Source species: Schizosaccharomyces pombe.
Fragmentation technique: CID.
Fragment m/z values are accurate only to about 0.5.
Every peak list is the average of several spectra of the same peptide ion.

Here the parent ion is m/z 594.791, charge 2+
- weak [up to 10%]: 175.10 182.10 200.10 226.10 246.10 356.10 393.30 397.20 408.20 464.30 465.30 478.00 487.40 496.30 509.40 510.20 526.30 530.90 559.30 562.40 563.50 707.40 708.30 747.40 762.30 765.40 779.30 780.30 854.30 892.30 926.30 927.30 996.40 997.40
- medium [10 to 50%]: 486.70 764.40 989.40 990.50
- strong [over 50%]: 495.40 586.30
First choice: QAPQGNEAFAR
Confidence: almost certain
Competing matches: none found
Modifications: none | Monoisotopic mass: 1187.5683 Da | Bond coverage: 5 of 10
Ion assignments:
- y1, 175.10
- b2-H2O, 182.10
- y2, 246.10
- y3, 393.30
- a4, 397.20
- y9-H2O 2+ or y9-NH3 2+, 486.70
- y9 2+, 495.40
- b7-NH3, 708.30
- y7, 764.40
- y7 isotope, 765.40
- b8-NH3, 779.30
- b8-NH3 isotope, 780.30
- b9-NH3, 926.30
- b9-NH3 isotope, 927.30
- y9, 989.40
- y9 isotope, 990.50
- b10-NH3, 997.40